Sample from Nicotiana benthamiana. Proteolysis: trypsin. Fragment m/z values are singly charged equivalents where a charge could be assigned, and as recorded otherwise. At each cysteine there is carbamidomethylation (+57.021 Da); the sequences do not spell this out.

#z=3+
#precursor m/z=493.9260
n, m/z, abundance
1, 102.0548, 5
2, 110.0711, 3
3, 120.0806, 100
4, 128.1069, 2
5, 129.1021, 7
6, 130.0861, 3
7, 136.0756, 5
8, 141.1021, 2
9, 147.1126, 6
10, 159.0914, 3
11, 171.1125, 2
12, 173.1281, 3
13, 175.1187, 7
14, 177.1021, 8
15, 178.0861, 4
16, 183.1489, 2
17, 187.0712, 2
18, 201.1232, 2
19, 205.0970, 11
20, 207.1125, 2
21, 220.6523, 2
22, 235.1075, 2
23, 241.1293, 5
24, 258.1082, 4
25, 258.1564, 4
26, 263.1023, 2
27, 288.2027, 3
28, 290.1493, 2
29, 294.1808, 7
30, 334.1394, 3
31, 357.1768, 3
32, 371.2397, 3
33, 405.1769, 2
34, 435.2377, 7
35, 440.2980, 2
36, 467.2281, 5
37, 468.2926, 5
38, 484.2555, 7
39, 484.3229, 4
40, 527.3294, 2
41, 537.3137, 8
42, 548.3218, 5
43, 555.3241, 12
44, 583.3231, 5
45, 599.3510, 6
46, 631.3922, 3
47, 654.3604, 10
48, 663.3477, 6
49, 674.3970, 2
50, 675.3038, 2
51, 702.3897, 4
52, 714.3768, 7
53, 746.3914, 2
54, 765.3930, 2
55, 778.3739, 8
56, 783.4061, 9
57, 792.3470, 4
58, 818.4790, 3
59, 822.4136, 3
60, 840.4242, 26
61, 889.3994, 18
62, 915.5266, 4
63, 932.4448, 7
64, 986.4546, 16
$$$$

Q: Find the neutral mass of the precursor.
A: The calculation (m/z − 1.00728) × 3 returns 1478.756 Da.

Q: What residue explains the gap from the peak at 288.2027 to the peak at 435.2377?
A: Between the peaks lies a gap of 147.0350, matching methionine (M) with oxidation, for which the residue mass is 147.0354.

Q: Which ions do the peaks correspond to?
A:
ion	m/z
y1	175.12
y2	288.20
y3	435.24
y4	548.32
y5	663.35
y6	778.37
b2	258.16
b4	468.29
b5	555.32
b6	702.39
b8	932.44
y3-CH4SO	371.24
y4-CH4SO	484.32
y5-CH4SO	599.35
y6-CH4SO	714.38
b2-NH3	241.13
b5-H2O	537.31
a4	440.30
a5	527.33
a6	674.40
internal LS-CO	173.13
internal LS	201.12
internal SF-CO	207.11
internal SF	235.11
internal FD	263.10
Imm-F	120.08

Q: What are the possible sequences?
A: TRPLSFDDIM[Oxidation]LR (confidence 99%)